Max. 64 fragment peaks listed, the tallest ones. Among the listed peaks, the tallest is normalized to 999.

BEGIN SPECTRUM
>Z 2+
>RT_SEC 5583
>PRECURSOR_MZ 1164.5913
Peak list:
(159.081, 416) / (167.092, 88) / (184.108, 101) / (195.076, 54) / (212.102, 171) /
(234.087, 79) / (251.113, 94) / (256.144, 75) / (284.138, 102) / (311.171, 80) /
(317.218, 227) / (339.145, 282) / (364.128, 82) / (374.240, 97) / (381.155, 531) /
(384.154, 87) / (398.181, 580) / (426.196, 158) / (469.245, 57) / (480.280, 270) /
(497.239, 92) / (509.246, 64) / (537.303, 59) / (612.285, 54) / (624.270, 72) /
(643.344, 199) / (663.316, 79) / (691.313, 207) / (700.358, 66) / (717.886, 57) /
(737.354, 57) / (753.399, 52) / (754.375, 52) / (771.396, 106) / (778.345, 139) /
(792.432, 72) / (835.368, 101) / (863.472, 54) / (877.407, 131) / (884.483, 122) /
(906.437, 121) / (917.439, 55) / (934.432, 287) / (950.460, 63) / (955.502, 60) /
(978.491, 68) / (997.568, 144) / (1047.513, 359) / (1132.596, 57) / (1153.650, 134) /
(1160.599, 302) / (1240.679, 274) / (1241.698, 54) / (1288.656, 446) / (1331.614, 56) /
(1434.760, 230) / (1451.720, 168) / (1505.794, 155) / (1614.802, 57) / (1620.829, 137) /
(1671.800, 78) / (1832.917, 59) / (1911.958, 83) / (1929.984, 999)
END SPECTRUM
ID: NPWPNVDAH[+57.0215]SGVLLQYYGLK (90%)
Formula: C108H158N28O30; Calculated mass: 2327.1699 Da; Share of listed intensity explained: 43%; Bond coverage: 13 of 19; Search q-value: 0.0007
Interpreted peaks: 317.218 = y(3), 480.280 = y(4), 643.344 = y(5), 771.396 = y(6), 884.483 = y(7), 997.568 = y(8), 1153.650 = y(10), 1240.679 = y(11), 1434.760 = y(12), 717.886 = y(12)^2, 1505.794 = y(13), 753.399 = y(13)^2, 1620.829 = y(14), 212.102 = b(2), 398.181 = b(3), 1331.614 = b(12), 754.375 = y(6)-NH3, 195.076 = b(2)-NH3, 381.155 = b(3)-NH3, 691.313 = b(6)-NH3, 184.108 = a(2), 311.171 = int. PNV, 384.154 = int. YYG, 426.196 = int. PNVD, 497.239 = int. YYGL

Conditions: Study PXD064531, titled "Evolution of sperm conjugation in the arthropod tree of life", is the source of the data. Spermatostyles microdissected from seminal vesicles, sperm removed, solubilised in Laemmli buffer, separated by SDS-PAGE into 4 slices, in-gel trypsin digestion; nanoLC C18 90 min gradient on Orbitrap Fusion Lumos, data-dependent top-20 CID MS/MS. Experimental condition: organism: Cuerna striata; material: spermatostyles (pooled from several males); extract: SDS-PAGE gel slice, in-gel tryptic digest; fraction: gel slice 3. Proteolytic enzyme: trypsin. The measurements were made on Orbitrap Fusion Lumos.